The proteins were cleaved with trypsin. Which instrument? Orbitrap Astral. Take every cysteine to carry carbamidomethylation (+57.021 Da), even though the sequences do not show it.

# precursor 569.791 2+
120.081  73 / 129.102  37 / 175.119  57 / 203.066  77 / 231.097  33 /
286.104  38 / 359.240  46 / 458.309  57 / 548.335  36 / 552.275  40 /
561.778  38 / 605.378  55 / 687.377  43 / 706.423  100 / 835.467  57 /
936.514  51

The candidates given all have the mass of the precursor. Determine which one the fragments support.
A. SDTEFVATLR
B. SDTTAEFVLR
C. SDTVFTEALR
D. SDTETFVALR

D, peptide SDTETFVALR. Count of matched b and y ions: 5 for A, 4 for B, 5 for C and 8 for D.

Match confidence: 99%
Explained peaks:
- 706.423: y6
- 203.066: b2
- 120.081: immonium F
- 835.467: y7
- 175.119: y1
- 458.309: y4
- 605.378: y5
- 936.514: y8
- 359.240: y3
- 286.104: b3-H2O
- 231.097: int TE